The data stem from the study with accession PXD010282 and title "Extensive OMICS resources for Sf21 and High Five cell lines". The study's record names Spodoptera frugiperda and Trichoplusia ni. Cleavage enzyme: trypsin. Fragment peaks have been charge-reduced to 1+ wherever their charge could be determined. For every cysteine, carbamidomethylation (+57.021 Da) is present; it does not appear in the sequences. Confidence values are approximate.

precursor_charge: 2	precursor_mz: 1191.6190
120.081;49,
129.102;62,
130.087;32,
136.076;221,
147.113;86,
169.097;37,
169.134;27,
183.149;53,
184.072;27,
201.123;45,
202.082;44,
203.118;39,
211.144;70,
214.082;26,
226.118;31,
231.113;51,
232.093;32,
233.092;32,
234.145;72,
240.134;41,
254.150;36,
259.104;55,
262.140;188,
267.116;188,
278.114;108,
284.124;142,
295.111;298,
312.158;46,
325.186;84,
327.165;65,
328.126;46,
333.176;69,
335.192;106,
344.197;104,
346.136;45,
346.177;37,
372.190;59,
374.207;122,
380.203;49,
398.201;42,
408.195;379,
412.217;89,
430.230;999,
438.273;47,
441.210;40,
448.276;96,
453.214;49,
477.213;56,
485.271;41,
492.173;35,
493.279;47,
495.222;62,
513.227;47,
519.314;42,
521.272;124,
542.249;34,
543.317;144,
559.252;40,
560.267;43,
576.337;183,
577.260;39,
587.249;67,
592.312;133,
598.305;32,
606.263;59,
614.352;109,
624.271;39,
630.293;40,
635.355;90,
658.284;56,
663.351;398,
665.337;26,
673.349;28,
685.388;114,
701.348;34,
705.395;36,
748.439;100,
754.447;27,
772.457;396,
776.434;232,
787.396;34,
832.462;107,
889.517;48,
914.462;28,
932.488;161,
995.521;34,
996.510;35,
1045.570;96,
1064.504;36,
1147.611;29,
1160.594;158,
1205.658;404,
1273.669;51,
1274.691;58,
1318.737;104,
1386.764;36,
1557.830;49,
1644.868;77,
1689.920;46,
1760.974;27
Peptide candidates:
  M[+15.9949]FLSELSGNIIDLCPVGALTSK picked at isotope +1, 0.90
Formula: C104H173N25O34S2
Theoretical neutral mass: 2380.2018 Da
Cleavages seen: 17 of 21
Neutral mass: 2381.223 Da (M+1 peak)
Residues the ladder does not order: M1-F2, G8-N9, P15-V16
Interpreted peaks: 120.081 (Imm-F), 129.102 (y1-H2O), 130.087 (y1-NH3), 147.113 (y1), 231.113 (b2-CH4SO), 234.145 (y2), 254.150 (PVG internal), 259.104 (SGN internal), 267.116 (a2), 295.111 (b2), 325.186 (PVGA internal), 335.192 (y3), 344.197 (b3-CH4SO), 372.190 (LSGN internal), 380.203 (a3), 408.195 (b3), 438.273 (PVGAL internal), 448.276 (y4), 477.213 (b4-H2O), 495.222 (b4), 519.314 (y5), 576.337 (y6), 606.263 (b5-H2O), 624.271 (b5), 754.447 (y8-H2O), 772.457 (y8), 932.488 (y9), 1045.570 (y10), 1160.594 (y11), 1386.764 (y13), 1557.830 (y15), 1644.868 (y16)